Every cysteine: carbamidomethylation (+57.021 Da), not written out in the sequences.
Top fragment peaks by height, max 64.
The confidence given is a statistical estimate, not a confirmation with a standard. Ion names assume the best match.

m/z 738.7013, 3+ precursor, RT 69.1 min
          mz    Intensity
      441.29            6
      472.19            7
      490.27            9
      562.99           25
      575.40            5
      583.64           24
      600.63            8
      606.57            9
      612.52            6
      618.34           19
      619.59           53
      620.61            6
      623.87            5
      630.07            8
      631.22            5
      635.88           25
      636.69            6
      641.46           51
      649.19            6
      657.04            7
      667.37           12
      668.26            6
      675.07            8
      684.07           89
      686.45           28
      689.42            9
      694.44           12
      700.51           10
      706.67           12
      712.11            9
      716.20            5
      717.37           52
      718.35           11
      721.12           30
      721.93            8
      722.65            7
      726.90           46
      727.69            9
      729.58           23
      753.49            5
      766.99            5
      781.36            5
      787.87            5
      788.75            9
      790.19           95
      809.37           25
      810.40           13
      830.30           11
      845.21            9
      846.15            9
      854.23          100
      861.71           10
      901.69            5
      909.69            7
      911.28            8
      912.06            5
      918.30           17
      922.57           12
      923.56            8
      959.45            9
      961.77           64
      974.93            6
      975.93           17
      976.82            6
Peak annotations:
mz,ion
854.23,y14 2+
790.19,y13 2+
684.07,y11 2+
961.77,y16 2+
619.59,y10 2+
717.37,b6-H2O
641.46,y16 3+
562.99,y9 2+
618.34,b5-H2O
918.30,y15 2+
667.37,b11 2+
718.35,b6-H2O isotope
959.45,b8-H2O
490.27,b4-H2O
753.49,y6
Candidate sequences:
#1 EYSQQVIELNEKENLYSK: confident, 99%
Modifications: none
Explained intensity: 54%
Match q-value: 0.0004
Protein match: YhaN AAA domain-containing protein (NWMN_1735, A0A0H3K8Z9)
Residues: 426-443
Organism: Staphylococcus aureus
Observed mass: 2213.082 Da
Stretches of unproven order: E1-Y2, V6-I7, N10-E11, E13-K18

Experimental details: Sample species: Staphylococcus aureus subsp. aureus str. Newman. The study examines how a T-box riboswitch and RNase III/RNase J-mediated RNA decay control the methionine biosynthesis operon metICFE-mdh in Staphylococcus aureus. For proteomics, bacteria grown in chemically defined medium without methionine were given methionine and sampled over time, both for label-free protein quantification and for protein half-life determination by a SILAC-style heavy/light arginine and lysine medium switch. Experimental condition: strain: Newman; material: cells; medium: chemically defined medium without methionine; treatment: methionine addition after methionine deprivation; dose: 10 mM methionine; time: 240 min after methionine addition; method: Orbitrap Elite, label-free. Digestion was done with trypsin. Fragmentation = CID. Fragment tolerance: 0.5 m/z.